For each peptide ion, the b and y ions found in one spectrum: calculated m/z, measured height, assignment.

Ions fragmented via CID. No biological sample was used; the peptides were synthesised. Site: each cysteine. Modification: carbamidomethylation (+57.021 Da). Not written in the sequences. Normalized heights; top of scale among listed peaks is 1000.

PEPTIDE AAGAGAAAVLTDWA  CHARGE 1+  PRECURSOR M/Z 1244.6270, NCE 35
470.236 [20] b7+ | 541.273 [50] b8+ | 605.293 [10] y5+ | 640.341 [210] b9+ |
704.361 [20] y6+ | 753.425 [140] b10+ | 775.398 [30] y7+ | 846.436 [40] y8+ |
854.473 [90] b11+ | 917.473 [10] y9+ | 969.500 [300] b12+ | 974.494 [30] y10+ |
1045.531 [20] y11+ | 1102.553 [60] y12+ | 1155.579 [1000] b13+ | 1173.590 [10] y13+

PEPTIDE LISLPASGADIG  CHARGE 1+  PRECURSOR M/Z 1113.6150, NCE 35
519.241 [30] y6+ | 595.381 [50] b6+ | 682.413 [30] b7+ | 687.331 [1000] y8+ |
739.435 [40] b8+ | 800.415 [210] y9+ | 810.472 [80] b9+ | 887.447 [140] y10+ |
925.499 [430] b10+ | 1038.583 [530] b11+

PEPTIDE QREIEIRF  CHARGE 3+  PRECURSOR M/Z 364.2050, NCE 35
166.086 [210] y1+ | 207.608 [48] b3++ | 218.139 [65] y3++ | 264.150 [145] b4++ |
282.661 [32] y4++ | 285.167 [32] b2+ | 322.187 [226] y2+ | 328.672 [484] b5++ |
339.203 [48] y5++ | 385.214 [16] b6++ | 414.210 [226] b3+ | 435.271 [1000] y3+ |
463.264 [210] b7++ | 481.775 [65] y7++ | 527.294 [129] b4+ | 564.314 [452] y4+ |
656.336 [48] b5+ | 677.398 [16] y5+

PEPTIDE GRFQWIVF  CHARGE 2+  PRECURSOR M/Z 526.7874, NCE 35
166.086 [100] y1+ | 265.155 [180] y2+ | 378.239 [30] y3+ | 394.714 [50] b6++ |
444.248 [1000] b7++ | 489.257 [80] b4+ | 498.277 [150] y7++ | 564.318 [30] y4+ |
675.336 [70] b5+ | 788.420 [400] b6+ | 887.489 [450] b7+

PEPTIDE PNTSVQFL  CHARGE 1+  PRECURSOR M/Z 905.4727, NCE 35
313.151 [340] b3+ | 400.183 [100] b4+ | 407.229 [90] y3+ | 499.251 [270] b5+ |
506.297 [10] y4+ | 593.329 [40] y5+ | 627.310 [620] b6+ | 694.377 [110] y6+ |
774.378 [1000] b7+ | 808.420 [40] y7+